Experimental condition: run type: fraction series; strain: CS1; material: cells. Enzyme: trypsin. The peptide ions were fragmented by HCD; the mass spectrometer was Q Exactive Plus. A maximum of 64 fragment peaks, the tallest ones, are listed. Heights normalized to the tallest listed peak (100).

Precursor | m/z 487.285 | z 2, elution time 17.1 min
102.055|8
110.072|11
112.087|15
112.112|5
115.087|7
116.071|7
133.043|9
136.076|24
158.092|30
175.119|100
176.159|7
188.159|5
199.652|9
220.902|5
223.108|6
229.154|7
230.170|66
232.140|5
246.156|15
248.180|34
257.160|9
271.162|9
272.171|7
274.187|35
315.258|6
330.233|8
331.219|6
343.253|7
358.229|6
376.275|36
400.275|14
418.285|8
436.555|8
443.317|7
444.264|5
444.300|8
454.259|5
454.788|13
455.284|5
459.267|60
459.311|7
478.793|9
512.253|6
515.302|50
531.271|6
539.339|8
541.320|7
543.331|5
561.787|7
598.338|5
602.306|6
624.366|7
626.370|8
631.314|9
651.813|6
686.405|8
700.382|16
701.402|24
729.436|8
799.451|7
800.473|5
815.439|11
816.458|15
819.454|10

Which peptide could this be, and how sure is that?
[+229.1629]-LGN[+0.9840]AGGVR [0.95]

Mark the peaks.
112.09 immonium R-NH3, 158.09 y1-NH3, 175.12 y1, 230.17 whole tag, 257.16 y2-NH3, 274.19 y2, 315.26 a1, 343.25 b1, 400.28 b2, 459.27 y5, 515.30 b3, 631.31 y7, 700.38 b6, 799.45 b7